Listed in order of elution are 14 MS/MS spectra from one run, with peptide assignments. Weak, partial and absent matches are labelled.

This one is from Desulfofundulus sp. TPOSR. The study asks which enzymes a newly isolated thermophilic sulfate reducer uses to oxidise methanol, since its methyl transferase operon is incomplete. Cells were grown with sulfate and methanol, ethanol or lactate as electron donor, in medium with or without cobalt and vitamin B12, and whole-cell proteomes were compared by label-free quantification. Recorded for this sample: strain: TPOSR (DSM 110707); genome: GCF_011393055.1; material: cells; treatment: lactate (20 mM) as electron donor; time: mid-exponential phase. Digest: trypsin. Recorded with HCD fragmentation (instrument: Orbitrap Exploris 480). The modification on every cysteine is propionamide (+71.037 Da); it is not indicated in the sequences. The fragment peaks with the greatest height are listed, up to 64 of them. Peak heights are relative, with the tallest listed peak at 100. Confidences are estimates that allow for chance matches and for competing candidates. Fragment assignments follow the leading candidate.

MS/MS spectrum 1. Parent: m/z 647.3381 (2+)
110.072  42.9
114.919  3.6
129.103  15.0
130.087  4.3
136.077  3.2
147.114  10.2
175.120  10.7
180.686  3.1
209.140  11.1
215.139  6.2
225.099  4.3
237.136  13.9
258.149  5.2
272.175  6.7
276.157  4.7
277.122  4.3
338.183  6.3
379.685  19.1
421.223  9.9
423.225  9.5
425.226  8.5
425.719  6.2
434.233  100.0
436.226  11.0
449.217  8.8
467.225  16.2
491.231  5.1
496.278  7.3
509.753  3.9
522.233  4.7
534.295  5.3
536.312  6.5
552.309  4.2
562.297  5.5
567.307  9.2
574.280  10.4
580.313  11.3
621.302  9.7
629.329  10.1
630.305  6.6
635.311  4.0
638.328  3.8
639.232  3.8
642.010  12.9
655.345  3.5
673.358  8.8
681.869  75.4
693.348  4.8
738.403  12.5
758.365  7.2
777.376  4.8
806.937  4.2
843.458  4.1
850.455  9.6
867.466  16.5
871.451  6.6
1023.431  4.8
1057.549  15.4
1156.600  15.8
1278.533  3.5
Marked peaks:
ion	m/z
imm H	110.072
b7++	379.685
y10	1156.600
y9	1057.549
y1-H2O	129.103
b2	237.136
a2	209.140
b8++	436.226
b10++	574.280
y1	147.114
b6	621.302
y3	423.225
b7	758.365
b8	871.451
y4	536.312
y2-H2O	258.149
y2	276.157
b5	522.233
y1-NH3	130.087
precursor-H2O++	638.328
Leading candidate: HVDST[-18.0106]VHLFEK (about even); HVD[-18.0106]STVHLFEK (less likely); HVDS[-18.0106]TVHLFEK (less likely)

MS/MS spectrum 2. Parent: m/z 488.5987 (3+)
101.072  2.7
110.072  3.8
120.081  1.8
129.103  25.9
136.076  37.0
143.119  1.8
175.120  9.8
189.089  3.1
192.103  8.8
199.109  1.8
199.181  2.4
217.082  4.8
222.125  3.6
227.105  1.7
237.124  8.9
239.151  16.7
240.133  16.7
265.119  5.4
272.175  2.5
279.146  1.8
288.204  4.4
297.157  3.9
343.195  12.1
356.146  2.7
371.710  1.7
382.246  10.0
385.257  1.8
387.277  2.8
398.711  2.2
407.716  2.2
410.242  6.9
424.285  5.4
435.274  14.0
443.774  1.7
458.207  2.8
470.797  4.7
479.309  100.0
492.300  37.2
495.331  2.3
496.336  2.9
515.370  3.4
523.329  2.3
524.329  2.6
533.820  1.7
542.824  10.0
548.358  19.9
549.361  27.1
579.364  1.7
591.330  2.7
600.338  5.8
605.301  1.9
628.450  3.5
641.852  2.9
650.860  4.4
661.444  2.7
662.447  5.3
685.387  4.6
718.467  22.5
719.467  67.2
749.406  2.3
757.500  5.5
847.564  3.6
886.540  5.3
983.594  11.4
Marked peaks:
ion	m/z
y8++	492.300
imm Y	136.076
y8	983.594
y9++	542.824
y1	175.120
a2	237.124
y10++	600.338
y6	757.500
b2	265.119
y7	886.540
y11++	650.860
y5	628.450
y4	515.370
y11-H2O++	641.852
y3	387.277
y10-H2O++	591.330
internal PEE	356.146
y7++	443.774
y9-H2O++	533.820
Leading candidate: YTDTPEEIKLVR (almost certain)
Matched intensity: 27%
Order not shown by the fragments: L10-V11

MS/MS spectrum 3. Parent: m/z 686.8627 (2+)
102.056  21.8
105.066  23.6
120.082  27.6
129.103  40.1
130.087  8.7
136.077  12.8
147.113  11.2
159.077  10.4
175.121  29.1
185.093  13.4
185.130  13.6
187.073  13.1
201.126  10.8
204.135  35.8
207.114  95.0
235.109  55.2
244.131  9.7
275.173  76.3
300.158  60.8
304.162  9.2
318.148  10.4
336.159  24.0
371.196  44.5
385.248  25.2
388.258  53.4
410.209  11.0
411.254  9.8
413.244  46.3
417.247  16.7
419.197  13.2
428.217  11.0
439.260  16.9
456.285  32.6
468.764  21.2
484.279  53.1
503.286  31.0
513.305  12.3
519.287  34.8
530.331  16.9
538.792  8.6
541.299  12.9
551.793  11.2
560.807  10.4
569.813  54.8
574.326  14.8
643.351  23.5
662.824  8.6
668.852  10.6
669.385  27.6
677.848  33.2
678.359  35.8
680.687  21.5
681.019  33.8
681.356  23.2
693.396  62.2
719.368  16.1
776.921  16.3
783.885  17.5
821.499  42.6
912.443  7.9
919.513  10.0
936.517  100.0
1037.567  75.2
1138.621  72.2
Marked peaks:
ion	m/z
y7	936.517
a2	207.114
y8	1037.567
y9	1138.621
y5	693.396
b2	235.109
y9++	569.813
y6	821.499
precursor-NH3++	678.359
y8++	519.287
precursor-H2O++	677.848
y1	175.121
imm F	120.082
b3	336.159
y10++	643.351
imm E	102.056
y7++	468.764
y4	530.331
y3	417.247
b4-H2O	419.197
imm Y	136.077
y4-NH3	513.305
b3-H2O	318.148
y9-H2O++	560.807
y6++	411.254
internal N[+0.9840]K	244.131
y2	304.162
Leading candidate: SFTTN[+0.9840]KYLLER (almost certain)
Matched intensity: 51%
Order not shown by the fragments: none

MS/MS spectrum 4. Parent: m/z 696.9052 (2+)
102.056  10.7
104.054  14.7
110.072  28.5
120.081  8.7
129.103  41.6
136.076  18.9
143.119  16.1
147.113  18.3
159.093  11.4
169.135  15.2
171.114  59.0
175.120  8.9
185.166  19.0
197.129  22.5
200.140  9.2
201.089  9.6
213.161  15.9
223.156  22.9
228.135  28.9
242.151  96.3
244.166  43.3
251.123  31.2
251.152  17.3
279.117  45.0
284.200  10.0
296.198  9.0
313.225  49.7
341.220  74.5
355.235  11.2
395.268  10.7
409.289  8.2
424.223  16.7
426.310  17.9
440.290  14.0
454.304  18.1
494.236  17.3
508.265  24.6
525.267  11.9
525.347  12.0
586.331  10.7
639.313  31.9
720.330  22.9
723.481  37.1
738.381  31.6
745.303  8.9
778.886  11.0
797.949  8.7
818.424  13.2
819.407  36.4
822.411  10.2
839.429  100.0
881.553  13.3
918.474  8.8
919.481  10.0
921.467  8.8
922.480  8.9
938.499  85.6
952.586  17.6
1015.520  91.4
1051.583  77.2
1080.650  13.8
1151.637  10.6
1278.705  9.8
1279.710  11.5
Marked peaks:
ion	m/z
y7	839.429
b3	242.151
y8	938.499
y9	1051.583
b4	341.220
b2	171.114
a4	313.225
y1-H2O	129.103
y5	639.313
y6	738.381
internal GAV	228.135
internal VL-CO	185.166
imm Y	136.076
y1	147.113
b5	454.304
a5	426.310
y3	424.223
a2	143.119
internal VL	213.161
y4	525.267
y12 isotope	1279.710
internal AVL	284.200
y12	1278.705
y8-NH3	921.467
Leading candidate: IGAVLVTVNTNYK picked at isotope +1 (almost certain)
Matched intensity: 54%
Order not shown by the fragments: N11-Y12

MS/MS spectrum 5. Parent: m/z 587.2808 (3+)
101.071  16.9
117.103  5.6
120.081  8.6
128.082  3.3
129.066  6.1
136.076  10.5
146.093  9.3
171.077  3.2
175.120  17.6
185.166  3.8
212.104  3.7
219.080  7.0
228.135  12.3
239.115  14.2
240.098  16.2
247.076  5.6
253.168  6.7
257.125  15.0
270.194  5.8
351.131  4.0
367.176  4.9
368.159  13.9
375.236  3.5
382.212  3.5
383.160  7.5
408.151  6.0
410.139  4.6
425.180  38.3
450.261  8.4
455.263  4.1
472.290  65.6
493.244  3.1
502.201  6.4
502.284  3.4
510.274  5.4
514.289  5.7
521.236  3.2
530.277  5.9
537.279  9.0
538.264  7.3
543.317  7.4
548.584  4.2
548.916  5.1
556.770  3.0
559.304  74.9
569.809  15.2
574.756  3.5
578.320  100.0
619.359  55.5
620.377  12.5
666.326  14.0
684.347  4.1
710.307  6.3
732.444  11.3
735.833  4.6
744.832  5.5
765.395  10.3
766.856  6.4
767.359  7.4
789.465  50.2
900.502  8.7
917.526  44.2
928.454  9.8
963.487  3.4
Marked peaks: -
Leading candidate: no reliable match

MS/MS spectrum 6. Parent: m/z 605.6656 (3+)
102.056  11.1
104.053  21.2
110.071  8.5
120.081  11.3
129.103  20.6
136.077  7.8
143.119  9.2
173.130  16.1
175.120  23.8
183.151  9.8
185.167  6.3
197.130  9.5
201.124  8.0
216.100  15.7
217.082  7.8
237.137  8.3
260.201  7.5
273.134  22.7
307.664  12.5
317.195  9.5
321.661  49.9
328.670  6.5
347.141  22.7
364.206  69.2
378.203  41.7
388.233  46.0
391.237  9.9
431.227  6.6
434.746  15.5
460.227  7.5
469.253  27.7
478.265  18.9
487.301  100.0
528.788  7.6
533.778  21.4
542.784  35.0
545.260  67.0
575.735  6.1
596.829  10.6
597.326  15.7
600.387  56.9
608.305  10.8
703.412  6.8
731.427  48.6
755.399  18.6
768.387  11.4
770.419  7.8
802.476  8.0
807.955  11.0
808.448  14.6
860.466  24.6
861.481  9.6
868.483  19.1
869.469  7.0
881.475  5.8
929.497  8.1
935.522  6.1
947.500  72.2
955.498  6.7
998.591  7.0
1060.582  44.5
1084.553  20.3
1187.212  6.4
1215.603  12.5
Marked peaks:
ion	m/z
y5	487.301
y9	947.500
b5	545.260
y6	600.387
b6++	321.661
y7	731.427
y4	388.233
y10	1060.582
b7++	378.203
b10++	542.784
b9-H2O++	469.253
y8	860.466
y1	175.120
b5++	273.134
b10-H2O++	533.778
imm M	104.053
b10	1084.553
b8	868.483
b9++	478.265
b7	755.399
internal LS-CO	173.130
b8++	434.746
b11	1215.603
imm E	102.056
b11++	608.305
y3	317.195
imm H	110.071
b2	237.137
y9-H2O	929.497
internal LS	201.124
internal SE	217.082
Leading candidate: VHGHNPLLSEMIVAAAR (almost certain)
Matched intensity: 70%
Order not shown by the fragments: V1-H2, G3-N5

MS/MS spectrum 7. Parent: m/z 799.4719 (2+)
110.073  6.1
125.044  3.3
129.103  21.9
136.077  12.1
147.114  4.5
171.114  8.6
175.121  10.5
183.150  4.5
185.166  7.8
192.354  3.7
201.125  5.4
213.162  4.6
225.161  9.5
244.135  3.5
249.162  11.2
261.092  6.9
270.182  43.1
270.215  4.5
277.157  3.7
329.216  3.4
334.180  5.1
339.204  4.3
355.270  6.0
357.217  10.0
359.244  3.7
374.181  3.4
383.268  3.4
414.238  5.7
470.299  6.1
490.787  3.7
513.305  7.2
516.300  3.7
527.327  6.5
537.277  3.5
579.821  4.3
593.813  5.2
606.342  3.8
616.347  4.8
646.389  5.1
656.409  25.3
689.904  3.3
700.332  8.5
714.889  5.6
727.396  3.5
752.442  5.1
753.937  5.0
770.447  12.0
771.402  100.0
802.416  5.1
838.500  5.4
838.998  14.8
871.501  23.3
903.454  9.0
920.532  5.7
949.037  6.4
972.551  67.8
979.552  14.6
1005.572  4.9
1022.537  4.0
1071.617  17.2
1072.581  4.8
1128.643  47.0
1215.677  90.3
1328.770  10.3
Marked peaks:
ion	m/z
y12	1215.677
y9	972.551
y11	1128.643
b3	270.182
y6	656.409
y8	871.501
y10	1071.617
y7	770.447
y1	175.121
y13	1328.770
internal GVIS	357.217
b2	171.114
internal VI-CO	185.166
b6	527.327
b5	470.299
a4	355.270
internal IS	201.125
y7-H2O	752.442
internal VI	213.162
b11-NH3	1022.537
y3	359.244
b4	383.268
Leading candidate: LGVISGVTTNPSLIAR (almost certain)
Matched intensity: 54%
Order not shown by the fragments: L1-G2, P11-L13, I14-A15

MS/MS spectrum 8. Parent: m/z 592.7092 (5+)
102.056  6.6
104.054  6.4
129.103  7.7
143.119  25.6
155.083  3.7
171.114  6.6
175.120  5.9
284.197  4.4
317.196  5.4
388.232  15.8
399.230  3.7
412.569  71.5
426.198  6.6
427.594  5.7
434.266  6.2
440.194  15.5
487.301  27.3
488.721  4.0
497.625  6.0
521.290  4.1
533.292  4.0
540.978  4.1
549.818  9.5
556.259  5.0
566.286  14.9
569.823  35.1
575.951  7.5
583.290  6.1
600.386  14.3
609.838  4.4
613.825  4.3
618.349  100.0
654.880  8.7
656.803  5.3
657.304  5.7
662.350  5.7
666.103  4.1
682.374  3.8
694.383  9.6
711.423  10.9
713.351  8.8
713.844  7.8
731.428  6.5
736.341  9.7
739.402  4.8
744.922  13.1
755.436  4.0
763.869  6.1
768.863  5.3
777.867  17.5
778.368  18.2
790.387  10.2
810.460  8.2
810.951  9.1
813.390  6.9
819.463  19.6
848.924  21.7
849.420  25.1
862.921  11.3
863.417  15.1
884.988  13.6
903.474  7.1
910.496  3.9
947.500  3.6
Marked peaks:
ion	m/z
y11++	618.349
y11+++	412.569
y10++	569.823
a2	143.119
b16++ isotope	863.417
y14++	744.922
b16++	862.921
y6	711.423
b13++	736.341
y19+++	694.383
b15++	813.390
b2	171.114
imm E	102.056
y7++	434.266
y1	175.120
y11-NH3++	609.838
y3-NH3	399.230
internal PG	155.083
Leading candidate: GIELVEAEPYFGKPGVPGVDRPPTQLR with a calcium ion in place of two protons (+37.947 Da) (unlocalised) (about even)

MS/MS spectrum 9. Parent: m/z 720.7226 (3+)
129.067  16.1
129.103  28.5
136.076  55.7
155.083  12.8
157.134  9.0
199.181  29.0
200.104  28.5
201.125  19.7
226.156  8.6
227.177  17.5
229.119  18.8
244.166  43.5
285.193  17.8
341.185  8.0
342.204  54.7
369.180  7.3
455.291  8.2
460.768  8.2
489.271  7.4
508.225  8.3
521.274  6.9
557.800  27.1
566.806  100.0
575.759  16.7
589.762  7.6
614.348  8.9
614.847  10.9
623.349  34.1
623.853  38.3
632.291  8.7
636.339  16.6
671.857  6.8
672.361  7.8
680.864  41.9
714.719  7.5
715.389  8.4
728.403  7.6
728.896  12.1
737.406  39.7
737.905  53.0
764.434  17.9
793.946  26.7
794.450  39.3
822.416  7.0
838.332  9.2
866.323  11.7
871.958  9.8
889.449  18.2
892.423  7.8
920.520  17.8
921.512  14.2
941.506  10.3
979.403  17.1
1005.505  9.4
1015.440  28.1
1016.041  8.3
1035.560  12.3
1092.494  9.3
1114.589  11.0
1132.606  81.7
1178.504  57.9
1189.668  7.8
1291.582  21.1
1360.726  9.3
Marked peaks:
ion	m/z
imm Y	136.076
y1-H2O	129.103
y7	941.506
b9	1005.505
Leading candidate: KGDYIDEAIVLCHDVLRK picked at isotope +2 (about even)

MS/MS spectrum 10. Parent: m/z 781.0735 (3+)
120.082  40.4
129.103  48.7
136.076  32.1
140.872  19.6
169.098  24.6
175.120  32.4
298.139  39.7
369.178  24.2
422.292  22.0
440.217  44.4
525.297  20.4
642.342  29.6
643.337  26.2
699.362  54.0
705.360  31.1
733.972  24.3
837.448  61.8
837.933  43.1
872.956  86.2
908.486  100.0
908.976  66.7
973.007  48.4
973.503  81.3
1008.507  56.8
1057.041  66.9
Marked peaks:
ion	m/z
y17++	908.486
y16++	872.956
y18++ isotope	973.503
y20++	1057.041
y15++	837.448
y19++	1008.507
y13++	699.362
y18++	973.007
internal PAEAA	440.217
internal PAE	298.139
y1	175.120
imm Y	136.076
y12++	642.342
internal PA	169.098
internal PAEA	369.178
Leading candidate: GGLPAEAALYNPVDVLGDARADR picked at isotope +1 (highly likely)
Matched intensity: 70%
Order not shown by the fragments: G1-L3, L9-Y10, P12-D22

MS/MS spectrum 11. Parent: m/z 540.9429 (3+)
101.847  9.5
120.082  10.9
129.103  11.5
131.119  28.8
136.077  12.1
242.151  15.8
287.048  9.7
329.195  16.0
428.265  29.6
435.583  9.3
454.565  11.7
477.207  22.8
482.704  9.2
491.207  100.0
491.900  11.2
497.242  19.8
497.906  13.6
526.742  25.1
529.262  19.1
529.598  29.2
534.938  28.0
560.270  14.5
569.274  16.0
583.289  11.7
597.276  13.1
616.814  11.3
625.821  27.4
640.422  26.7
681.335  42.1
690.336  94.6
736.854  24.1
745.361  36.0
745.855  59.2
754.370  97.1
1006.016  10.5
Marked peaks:
ion	m/z
y13++	754.370
y12++	690.336
y13-NH3++	745.855
y12-H2O++	681.335
y13-H2O++	745.361
y4	428.265
precursor-H2O+++	534.938
y11++	625.821
y6	640.422
y8++	497.242
y10++	569.274
y3	329.195
b2	242.151
y10-H2O++	560.270
y11-H2O++	616.814
Leading candidate: LQELSGWEVLVGPR, carrying a calcium ion in place of two protons (+37.947 Da) at an undetermined site (highly likely)

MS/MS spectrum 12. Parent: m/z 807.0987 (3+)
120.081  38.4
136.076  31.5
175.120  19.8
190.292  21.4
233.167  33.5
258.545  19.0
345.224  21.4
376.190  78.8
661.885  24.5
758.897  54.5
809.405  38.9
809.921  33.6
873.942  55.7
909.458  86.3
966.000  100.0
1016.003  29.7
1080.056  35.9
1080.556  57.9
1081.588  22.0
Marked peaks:
ion	m/z
y19++	966.000
y18++	909.458
b3	376.190
y9	1080.556
y17++	873.942
y15++	758.897
y16++	809.405
imm F	120.081
y21++	1080.056
a2	233.167
y1	175.120
Leading candidate: IFDILAETPPGAGGEIQLTDALR with a sodium ion in place of a proton (+21.982 Da); the site is not settled (about even)

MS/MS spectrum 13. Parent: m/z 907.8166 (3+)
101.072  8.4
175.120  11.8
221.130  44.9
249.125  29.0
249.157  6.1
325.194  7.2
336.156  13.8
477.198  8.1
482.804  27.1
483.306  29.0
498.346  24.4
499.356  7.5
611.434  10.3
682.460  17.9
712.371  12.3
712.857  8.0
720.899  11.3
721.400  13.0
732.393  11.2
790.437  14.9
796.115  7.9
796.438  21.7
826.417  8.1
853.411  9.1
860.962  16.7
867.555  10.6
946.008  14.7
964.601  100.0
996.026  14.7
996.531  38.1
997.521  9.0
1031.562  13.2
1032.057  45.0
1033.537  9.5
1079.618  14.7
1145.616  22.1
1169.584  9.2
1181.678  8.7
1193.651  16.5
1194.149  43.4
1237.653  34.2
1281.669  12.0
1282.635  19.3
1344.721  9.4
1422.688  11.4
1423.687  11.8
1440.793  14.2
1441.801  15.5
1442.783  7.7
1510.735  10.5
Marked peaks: -
Leading candidate: no peptide assigned

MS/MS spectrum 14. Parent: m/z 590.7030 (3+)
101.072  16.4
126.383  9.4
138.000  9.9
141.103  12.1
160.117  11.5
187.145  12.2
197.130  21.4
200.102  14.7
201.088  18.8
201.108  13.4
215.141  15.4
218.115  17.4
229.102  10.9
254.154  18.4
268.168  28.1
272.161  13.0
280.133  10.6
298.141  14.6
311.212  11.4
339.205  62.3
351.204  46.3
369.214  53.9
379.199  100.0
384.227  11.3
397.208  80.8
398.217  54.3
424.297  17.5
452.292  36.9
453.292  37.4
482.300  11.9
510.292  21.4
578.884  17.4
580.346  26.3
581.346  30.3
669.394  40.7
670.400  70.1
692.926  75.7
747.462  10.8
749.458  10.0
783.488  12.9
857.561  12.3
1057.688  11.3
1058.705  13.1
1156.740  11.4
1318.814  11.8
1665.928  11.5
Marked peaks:
ion	m/z
y13++	692.926
b2-H2O	197.130
b3-H2O	254.154
y11++	578.884
b2	215.141
b3	272.161
y8	857.561
a2	187.145
b5	482.300
y11	1156.740
y10	1057.688
y14++	749.458
Leading candidate: ITGIPMVSLATKVILGR picked at isotope +1 (highly likely)
Matched intensity: 20%
Order not shown by the fragments: I1-T2, S8-L9, A10-R17